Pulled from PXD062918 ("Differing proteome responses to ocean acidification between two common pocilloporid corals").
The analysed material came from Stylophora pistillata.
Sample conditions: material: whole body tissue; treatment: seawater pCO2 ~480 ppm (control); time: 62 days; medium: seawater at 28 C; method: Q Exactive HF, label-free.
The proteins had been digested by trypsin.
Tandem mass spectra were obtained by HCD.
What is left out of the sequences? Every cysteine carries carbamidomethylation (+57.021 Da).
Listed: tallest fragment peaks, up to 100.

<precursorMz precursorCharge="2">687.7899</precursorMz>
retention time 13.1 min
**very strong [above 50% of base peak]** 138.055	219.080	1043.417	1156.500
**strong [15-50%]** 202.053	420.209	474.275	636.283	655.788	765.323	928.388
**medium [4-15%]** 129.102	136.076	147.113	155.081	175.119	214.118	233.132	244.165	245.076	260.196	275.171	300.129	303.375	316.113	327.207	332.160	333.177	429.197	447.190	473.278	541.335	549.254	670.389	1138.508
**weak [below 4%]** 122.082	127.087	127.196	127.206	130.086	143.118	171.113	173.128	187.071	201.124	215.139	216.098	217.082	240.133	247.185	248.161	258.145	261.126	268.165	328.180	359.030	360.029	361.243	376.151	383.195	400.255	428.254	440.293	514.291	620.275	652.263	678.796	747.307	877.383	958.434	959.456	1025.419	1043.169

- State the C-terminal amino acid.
  The residue is lysine (K).

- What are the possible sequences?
  #1 AM(ox)LDYESESGEK: 0.99

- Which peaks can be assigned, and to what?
  147.113: y1, 333.177: y3, 420.209: y4, 549.254: y5, 636.283: y6, 765.323: y7, 928.388: y8, 1043.417: y9, 1156.500: y10, 219.080: b2, 332.160: b3, 447.190: b4, 129.102: y1-H2O, 130.086: y1-NH3, 258.145: y2-H2O, 155.081: b2-CH4SO, 268.165: b3-CH4SO, 383.195: b4-CH4SO, 655.788: p-CH4SO²⁺, 187.071: int GE, 217.082: int ES, 233.132: int M(ox)L-CO, 261.126: int M(ox)L, 376.151: int M(ox)LD, 136.076: imm(Y)

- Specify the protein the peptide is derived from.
  Major vault protein (MVP, A0A2B4S2W7), residues 134 to 145.